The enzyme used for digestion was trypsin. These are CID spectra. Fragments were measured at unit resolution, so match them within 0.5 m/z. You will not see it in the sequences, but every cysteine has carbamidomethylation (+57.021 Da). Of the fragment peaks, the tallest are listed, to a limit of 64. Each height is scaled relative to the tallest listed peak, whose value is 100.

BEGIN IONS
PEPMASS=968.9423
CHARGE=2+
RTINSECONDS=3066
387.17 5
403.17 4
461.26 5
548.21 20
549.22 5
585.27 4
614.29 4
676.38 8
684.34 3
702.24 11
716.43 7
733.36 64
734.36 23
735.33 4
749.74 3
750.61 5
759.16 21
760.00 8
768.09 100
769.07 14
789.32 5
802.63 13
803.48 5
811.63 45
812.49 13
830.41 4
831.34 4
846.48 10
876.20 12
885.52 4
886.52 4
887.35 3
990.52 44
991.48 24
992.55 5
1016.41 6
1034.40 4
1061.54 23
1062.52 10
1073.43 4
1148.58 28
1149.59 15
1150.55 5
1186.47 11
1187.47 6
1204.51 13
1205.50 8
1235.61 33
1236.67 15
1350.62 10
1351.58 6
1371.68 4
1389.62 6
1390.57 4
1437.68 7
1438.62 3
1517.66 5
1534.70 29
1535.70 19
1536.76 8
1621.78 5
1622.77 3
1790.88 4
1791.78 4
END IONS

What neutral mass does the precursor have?
With 1.00728 as the proton mass, (m/z − 1.00728) × 2 = 1935.870 Da.

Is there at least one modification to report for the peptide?
No, none.

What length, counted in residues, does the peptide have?
It has 20 residues.

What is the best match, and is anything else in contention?
VSESPSDSSASGLGQSNAEK (confidence 99%)

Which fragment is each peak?
403.17 b4 | 461.26 y4 | 548.21 y5 | 549.22 y5+i | 676.38 y6 | 684.34 b7-18 | 702.24 b7 | 716.43 y7-17 | 733.36 y7 | 734.36 y7+i | 768.09 y16(2+) | 789.32 b8 | 802.63 y17-18(2+) | 811.63 y17(2+) | 846.48 y8 | 876.20 y18(2+) or b9 | 885.52 y9-18 | 886.52 y9-17 | 990.52 y10 | 991.48 y10+i | 1016.41 b11-18 | 1034.40 b11 | 1061.54 y11 | 1062.52 y11+i | 1073.43 b12-18 | 1148.58 y12 | 1149.59 y12+i | 1186.47 b13-18 | 1187.47 b13-18+i | 1204.51 b13 | 1205.50 b13+i | 1235.61 y13 | 1236.67 y13+i | 1350.62 y14 | 1351.58 y14+i | 1371.68 b15-18 | 1389.62 b15 | 1390.57 b15+i | 1437.68 y15 | 1438.62 y15+i | 1517.66 y16-17 | 1534.70 y16 | 1535.70 y16+i | 1621.78 y17 | 1622.77 y17+i | 1790.88 b19 | 1791.78 b19+i

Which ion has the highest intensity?
m/z 768.09 is due to y16(2+), that is, the last 16 residues (PSDSSASGLGQSNAEK), charge 2+.

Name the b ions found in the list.
b4, b7, b8, b11, b13, b15 and b19.

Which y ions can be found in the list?
y4, y5, y6, y7, y8, y10, y11, y12, y13, y14, y15, y16 and y17.

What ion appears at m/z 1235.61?
m/z 1235.61 = y13; the last 13 residues (SSASGLGQSNAEK), charge 1+.